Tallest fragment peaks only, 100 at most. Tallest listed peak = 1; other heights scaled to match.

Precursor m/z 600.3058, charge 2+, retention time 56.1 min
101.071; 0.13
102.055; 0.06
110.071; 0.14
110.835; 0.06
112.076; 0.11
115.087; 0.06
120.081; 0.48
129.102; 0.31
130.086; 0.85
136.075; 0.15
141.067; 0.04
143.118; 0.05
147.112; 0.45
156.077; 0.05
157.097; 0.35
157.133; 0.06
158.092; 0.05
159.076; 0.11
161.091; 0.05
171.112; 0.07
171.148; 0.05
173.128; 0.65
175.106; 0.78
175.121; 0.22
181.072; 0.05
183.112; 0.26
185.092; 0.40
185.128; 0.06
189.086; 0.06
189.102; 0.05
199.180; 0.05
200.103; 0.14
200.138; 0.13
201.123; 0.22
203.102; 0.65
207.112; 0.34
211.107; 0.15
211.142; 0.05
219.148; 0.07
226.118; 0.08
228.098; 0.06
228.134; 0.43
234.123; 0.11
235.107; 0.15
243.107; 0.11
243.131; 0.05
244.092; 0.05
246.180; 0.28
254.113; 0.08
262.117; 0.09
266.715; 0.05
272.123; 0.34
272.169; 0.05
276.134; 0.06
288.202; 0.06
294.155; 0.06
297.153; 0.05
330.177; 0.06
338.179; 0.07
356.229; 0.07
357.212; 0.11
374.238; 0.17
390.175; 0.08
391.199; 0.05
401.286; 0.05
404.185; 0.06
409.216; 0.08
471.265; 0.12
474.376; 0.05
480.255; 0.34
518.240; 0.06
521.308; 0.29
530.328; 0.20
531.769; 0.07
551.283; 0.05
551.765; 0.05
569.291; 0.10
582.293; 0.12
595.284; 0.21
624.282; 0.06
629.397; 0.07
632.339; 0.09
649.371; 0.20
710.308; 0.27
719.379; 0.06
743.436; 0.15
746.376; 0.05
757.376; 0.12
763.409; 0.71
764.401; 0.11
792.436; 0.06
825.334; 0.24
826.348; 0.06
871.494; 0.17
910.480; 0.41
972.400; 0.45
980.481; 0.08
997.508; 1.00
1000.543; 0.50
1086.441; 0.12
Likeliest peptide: TTSFNQFQVK
How sure: 99%
Other possibilities: n/a
Theoretical neutral mass: 1198.5982 Da | Error: -1.0 ppm | Share of listed intensity explained: 54% | Bond coverage: 8 of 9 | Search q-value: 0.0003 | Neutral mass: 1198.597 Da | Order not shown by the fragments: none
Peak assignments:
* 147.112 = y1 +K
* 246.180 = y2 +V
* 374.238 = y3 +Q
* 521.308 = y4 +F
* 649.371 = y5 +Q
* 763.409 = y6 +N
* 910.480 = y7 +F
* 997.508 = y8 +S
* 203.102 = b2 +TT
* 129.102 = y1-H2O
* 130.086 = y1-NH3
* 356.229 = y3-H2O
* 357.212 = y3-NH3
* 632.339 = y5-NH3
* 746.376 = y6-NH3
* 980.481 = y8-NH3
* 185.092 = b2-H2O
* 272.123 = b3-H2O
* 175.106 = a2
* 161.091 = int(TS-CO)
* 189.086 = int(TS)
* 200.138 = int(QV-CO)
* 207.112 = int(SF-CO)
* 228.134 = int(QV)
* 234.123 = int(FN-CO)
* 235.107 = int(SF)
* 243.107 = int(NQ)
* 262.117 = int(FN)
* 276.134 = int(QF)
* 390.175 = int(FNQ)
* 101.071 = imm Q
* 120.081 = imm F

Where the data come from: Sampled organism(s): Marchantia polymorpha. Sample details: run type: fraction series; material: thallus with rhizoids; pooled conditions: Tak-1, Tak-2, Mpfer-1, Mpmri-1; extract: strong cation exchange fractionation; fraction: SCX fraction 6. The protease used was trypsin. The instrument was Q Exactive Plus, and the fragmentation method was HCD.